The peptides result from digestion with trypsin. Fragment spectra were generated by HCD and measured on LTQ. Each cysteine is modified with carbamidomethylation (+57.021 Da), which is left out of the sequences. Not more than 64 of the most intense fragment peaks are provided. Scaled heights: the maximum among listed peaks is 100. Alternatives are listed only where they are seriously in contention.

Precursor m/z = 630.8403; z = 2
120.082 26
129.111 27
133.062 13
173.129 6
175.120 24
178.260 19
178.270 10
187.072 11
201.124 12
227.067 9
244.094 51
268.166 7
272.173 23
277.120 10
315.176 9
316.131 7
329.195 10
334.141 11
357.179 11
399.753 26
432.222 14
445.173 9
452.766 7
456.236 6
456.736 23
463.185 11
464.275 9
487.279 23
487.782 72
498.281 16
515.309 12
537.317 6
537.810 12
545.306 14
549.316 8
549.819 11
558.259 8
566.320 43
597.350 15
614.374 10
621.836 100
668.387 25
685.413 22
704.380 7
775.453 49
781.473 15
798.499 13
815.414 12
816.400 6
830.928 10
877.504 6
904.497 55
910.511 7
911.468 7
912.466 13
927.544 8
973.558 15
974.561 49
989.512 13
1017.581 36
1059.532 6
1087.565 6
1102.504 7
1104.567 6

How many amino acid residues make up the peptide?
11 amino acid residues.

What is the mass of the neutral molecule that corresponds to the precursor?
1259.666 Da, calculated as (m/z − 1.00728) × 2.

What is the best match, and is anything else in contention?
EGFELAVSRPR
Confidence in the match: very strong, 99%

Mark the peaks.
Imm-F 120.08
y1 175.12
b2 187.07
y2 272.17
internal-FE 277.12
b3-H2O 316.13
b3 334.14
y7^2 399.75
b4-H2O 445.17
b4 463.19
y8^2 464.28
y4-NH3 498.28
y4 515.31
y9^2 537.81
b5-H2O 558.26
y10^2 566.32
y5-NH3 597.35
y5 614.37
p-H2O^2 621.84
y6-NH3 668.39
y6 685.41
y7-NH3 781.47
y7 798.50
y8-NH3 910.51
y8 927.54
b9 989.51